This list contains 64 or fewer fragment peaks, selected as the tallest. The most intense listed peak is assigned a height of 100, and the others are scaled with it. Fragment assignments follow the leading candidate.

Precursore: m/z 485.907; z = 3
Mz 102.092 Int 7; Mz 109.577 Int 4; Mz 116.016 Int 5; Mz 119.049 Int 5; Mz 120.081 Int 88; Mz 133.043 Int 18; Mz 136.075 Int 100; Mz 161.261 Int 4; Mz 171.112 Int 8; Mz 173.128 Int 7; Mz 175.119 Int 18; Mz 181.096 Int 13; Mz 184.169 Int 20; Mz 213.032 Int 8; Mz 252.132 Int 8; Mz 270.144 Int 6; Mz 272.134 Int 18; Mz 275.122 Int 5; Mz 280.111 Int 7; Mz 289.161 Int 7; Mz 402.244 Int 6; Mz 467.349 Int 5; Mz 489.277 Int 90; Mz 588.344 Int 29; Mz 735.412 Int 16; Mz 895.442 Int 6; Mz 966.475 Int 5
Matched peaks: 175.119 -> y1 | 289.161 -> y2 | 402.244 -> y3 | 489.277 -> y4 | 588.344 -> y5 | 735.412 -> y6 | 895.442 -> y7 | 966.475 -> y8 | 272.134 -> y2-NH3 | 252.132 -> internal PTA-H2O | 270.144 -> internal PTA | 120.081 -> Imm-F | 133.043 -> Imm-C(cam) | 136.075 -> Imm-Y
First choice: AGYPTAC[Carbamidomethyl]FVSINR
Reliability: 0.99
Mods: carbamidomethylation on C7 | Monoisotopic mass: 1454.6976 Da

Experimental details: Recorded for this sample: organism: Mycobacterium smegmatis; material: cell lysate immunoprecipitate; treatment: anti-FLAG pull-down; time: 12 h growth. Cleaved with trypsin. Tandem mass spectra were obtained on orbitrap by means of HCD fragmentation.